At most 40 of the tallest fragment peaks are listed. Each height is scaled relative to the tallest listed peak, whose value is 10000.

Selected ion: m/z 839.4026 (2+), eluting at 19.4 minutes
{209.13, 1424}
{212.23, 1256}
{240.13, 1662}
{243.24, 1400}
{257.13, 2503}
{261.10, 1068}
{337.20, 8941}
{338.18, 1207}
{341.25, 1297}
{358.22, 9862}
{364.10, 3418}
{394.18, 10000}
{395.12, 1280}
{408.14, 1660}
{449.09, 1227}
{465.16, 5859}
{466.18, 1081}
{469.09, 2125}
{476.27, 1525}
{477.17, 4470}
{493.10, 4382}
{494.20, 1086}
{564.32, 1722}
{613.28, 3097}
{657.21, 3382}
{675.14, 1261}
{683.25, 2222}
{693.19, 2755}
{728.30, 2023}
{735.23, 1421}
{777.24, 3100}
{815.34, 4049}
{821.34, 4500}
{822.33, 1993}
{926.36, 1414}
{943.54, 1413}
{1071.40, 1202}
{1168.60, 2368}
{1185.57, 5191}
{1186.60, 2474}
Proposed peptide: [Gln->pyro-Glu]-QPQGVNQQSAGNQPNK
Confidence in the match: 0.99
PTMs: cyclisation to pyroglutamate on the N-terminus | Formula: C68H108N24O26 | Monoisotopic mass: 1676.7867 Da | Mass error: +2.4 ppm | Share of listed intensity explained: 59% | Backbone bonds with an ion: 11 of 15 | Protein's organism: Bacillus subtilis | Precursor neutral mass: 1676.791 Da | Residues whose order the peaks leave open: Q1-P2, G11-Q13, N15-K16
Ion assignments:
- b4, 394.18
- y3, 358.22
- b3, 337.20
- y11, 1185.57
- b5, 493.10
- y8, 815.34
- y6, 657.21
- y11 13C, 1186.60
- y11-17, 1168.60
- y7, 728.30
- y8^2+, 408.14
- b5-17, 476.27
- b2, 209.13
- b7, 735.23
- y9-17, 926.36
- y9, 943.54
- y3-17, 341.25
- b4 13C, 395.12
- y10, 1071.40
- b5 13C, 494.20
- y2, 261.10

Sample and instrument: Sample source (organism): Bacillus subtilis subsp. subtilis NCIB 3610 = ATCC 6051 = DSM 10. The sample: strain: NCIB 3610; material: pellicle biofilm cells; time: 32 h. Cleavage enzyme: trypsin. Fragmentation | HCD. Low-resolution MS/MS; allow 0.5 m/z on fragment masses.